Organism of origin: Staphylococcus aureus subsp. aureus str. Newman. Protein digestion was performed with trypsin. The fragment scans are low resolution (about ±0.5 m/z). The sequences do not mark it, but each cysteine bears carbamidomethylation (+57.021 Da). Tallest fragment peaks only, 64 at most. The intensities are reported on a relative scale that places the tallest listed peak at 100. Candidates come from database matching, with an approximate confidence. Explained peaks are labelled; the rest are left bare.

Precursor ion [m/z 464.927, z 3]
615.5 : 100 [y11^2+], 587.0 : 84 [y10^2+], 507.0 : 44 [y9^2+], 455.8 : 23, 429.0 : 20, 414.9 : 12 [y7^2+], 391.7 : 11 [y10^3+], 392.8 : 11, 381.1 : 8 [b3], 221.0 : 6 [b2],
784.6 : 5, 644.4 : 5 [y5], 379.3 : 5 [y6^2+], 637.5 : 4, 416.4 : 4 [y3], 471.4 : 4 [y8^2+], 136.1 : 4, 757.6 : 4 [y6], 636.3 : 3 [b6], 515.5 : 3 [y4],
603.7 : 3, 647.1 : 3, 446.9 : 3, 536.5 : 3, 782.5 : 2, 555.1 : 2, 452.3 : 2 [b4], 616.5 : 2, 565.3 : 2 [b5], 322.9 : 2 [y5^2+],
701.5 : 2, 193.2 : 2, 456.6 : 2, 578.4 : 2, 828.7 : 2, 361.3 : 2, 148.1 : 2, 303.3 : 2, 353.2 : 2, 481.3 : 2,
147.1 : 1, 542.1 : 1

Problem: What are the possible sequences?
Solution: YGCALAIEVLKR, probability 99%

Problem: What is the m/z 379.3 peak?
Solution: At m/z 379.3 the ion is y6^2+, which denotes the last 6 residues (IEVLKR), charge 2+.